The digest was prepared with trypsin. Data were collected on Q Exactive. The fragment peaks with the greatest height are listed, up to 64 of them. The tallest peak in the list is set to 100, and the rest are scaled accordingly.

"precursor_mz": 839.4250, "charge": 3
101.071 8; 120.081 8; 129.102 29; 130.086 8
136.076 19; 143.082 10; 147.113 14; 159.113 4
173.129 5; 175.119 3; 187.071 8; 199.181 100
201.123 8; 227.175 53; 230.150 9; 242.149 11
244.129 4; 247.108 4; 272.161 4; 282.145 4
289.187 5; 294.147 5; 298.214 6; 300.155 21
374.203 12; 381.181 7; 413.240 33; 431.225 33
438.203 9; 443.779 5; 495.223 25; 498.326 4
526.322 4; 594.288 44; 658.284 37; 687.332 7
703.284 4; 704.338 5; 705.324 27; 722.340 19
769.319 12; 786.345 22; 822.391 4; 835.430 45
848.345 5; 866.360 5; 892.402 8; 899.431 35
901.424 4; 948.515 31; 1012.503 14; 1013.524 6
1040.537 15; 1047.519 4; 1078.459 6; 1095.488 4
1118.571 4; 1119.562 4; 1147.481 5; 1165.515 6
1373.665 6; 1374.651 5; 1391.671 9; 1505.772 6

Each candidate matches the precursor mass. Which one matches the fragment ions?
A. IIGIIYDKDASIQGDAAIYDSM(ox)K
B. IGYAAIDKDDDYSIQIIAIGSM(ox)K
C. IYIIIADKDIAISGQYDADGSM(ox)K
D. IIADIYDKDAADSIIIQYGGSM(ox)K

D fits best. b and y ions matched in the spectrum: 4 for A, 4 for B, 4 for C and 15 for D.

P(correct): 0.99
Annotated peaks:
mz,ion
101.071,immonium Q
129.102,y1-18
130.086,y1-17
136.076,immonium Y
143.082,internal AA
147.113,y1
173.129,internal SI-28
187.071,internal AD
199.181,a2
201.123,internal SI
227.175,b2
230.150,y2-64
242.149,internal IQ
244.129,internal DK
294.147,y2
298.214,b3
300.155,internal IAD
374.203,y4-64
381.181,y3
413.240,b4
431.225,y5-64
438.203,y4
495.223,y5
498.326,a5
526.322,b5
594.288,y6-64
658.284,y6
687.332,b13-18^2+
769.319,y7-17
786.345,y7
835.430,y8-64
899.431,y8
948.515,y9-64
1012.503,y9
1118.571,b10
1373.665,b13-18
1374.651,b13-17
1391.671,b13